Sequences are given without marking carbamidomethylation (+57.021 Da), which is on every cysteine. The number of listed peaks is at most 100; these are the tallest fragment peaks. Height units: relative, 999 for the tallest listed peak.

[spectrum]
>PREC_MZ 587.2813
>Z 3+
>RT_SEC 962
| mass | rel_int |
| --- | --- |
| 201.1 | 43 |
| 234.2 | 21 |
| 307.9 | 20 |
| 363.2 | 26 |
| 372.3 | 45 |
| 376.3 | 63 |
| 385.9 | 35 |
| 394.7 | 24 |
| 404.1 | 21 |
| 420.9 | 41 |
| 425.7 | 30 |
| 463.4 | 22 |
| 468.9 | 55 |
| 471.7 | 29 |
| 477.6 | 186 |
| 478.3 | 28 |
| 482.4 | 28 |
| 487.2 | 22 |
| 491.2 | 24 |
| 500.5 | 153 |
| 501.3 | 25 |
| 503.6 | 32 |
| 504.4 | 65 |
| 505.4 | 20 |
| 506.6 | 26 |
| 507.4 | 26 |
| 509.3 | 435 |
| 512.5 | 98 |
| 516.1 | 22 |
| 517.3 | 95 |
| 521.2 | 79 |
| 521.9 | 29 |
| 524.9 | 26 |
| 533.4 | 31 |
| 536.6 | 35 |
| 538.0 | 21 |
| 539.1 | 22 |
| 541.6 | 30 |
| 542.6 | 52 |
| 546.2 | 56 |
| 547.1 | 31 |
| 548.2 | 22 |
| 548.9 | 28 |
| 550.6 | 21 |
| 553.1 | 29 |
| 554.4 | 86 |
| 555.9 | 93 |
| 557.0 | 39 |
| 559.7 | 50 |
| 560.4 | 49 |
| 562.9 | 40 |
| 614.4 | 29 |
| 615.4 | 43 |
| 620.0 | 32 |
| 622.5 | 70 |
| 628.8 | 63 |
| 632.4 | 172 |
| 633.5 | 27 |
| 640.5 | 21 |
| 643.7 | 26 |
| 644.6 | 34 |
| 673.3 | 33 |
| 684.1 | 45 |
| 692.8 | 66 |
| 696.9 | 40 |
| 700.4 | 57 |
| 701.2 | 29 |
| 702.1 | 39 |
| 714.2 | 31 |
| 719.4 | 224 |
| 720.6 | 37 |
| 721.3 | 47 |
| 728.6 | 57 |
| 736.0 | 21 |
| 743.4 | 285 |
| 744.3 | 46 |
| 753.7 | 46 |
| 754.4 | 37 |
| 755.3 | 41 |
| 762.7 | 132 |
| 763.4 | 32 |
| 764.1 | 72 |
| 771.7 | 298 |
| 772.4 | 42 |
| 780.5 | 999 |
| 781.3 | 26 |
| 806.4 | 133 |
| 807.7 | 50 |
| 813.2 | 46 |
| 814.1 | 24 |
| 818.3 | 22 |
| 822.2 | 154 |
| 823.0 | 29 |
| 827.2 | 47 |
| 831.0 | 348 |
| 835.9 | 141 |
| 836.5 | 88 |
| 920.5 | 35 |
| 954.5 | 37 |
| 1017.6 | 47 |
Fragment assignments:
ion	m/z
y2 +SK	234.2
y4 +AA	376.3
y6 +QQ	632.4
y7 +S	719.4
y8 +S	806.4
y9 +N	920.5
y10 +P	1017.6
y10²⁺	509.3
y14²⁺	780.5
y15²⁺ +T	831.0
y15³⁺	554.4
b2 +VT	201.1
b4 +CR	517.3
b6 +PE	743.4
b8 +PN	954.5
b8²⁺	477.6
y10-H2O²⁺	500.5
b9-H2O²⁺	512.5
b10-H2O²⁺	555.9
y6 M+1	633.5
b6 M+1	744.3
Proposed sequence: VTCRPEPNSSQQAASK, probability 0.99
Mods: only the fixed ones | Intensity explained: 51% | Backbone bonds with an ion: 10 of 15 | Protein: Adenomatous polyposis coli protein (Apc, Q61315) | Residues: 1892-1907 | Taxon: Mus musculus | Precursor neutral mass: 1758.822 Da | Residues whose order the peaks leave open: C3-R4, P5-E6, S15-K16

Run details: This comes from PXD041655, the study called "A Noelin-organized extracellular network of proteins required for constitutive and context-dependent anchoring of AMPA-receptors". Species listed for the study: Mus musculus and Rattus norvegicus. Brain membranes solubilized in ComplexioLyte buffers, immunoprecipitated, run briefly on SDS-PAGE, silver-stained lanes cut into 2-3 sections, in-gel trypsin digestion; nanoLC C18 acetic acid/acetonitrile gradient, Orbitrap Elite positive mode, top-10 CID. Sample conditions: method: Orbitrap Elite, nanoLC-MS/MS, CID top-10, positive; genotype: wild type; treatment: affinity purification with anti-GluA1-4 antibody mix. Protease used: trypsin. Precursors were fragmented using CID. Fragment tolerance: 0.5 m/z.